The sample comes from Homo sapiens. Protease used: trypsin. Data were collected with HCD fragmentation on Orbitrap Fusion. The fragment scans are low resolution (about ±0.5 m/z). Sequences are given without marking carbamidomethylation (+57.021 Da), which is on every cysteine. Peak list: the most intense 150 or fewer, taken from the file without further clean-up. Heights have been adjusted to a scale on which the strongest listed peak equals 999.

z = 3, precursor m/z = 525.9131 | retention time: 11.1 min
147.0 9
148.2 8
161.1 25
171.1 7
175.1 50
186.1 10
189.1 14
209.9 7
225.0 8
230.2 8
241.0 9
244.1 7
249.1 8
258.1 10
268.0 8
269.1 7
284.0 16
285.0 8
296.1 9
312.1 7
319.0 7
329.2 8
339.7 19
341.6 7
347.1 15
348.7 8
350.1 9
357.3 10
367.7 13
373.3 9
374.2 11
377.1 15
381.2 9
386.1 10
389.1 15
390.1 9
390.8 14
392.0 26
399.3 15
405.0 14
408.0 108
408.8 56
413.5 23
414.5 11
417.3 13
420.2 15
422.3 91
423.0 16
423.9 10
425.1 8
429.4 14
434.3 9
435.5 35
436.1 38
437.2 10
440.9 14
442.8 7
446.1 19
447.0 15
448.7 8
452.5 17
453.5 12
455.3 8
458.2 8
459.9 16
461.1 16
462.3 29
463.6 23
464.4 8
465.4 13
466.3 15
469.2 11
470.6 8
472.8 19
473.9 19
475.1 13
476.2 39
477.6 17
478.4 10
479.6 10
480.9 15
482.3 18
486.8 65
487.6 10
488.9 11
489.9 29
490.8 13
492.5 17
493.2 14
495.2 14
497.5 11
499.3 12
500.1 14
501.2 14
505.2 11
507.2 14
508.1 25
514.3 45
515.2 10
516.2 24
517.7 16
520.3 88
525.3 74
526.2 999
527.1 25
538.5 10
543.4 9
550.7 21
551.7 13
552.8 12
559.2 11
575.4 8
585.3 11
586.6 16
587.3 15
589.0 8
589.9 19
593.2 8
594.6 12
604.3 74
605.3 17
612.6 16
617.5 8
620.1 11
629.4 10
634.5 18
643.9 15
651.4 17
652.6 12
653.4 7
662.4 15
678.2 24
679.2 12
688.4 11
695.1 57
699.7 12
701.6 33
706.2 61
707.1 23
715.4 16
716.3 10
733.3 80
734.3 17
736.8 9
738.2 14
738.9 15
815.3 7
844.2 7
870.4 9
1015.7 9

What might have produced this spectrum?
GGRQGSYHEQSVDR (confidence 99%)

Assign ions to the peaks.
422.3  b(8)²⁺
733.3  y(6)
604.3  y(5)
486.8  b(9)²⁺
706.2  b(7)
175.1  y(1)
476.2  y(4)
435.5  y(7)²⁺
701.6  b(13)²⁺
707.1  b(7) M+1
550.7  b(10)²⁺
605.3  y(5) M+1
734.3  y(6) M+1
399.3  b(4)
643.9  b(12)²⁺
870.4  y(7)
458.2  y(4)-H2O

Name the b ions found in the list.
b4, b7, b8, b9, b10, b12 and b13.

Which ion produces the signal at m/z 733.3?
mz=733.3; ion=y(6); description=the last 6 residues (EQSVDR), charge 1+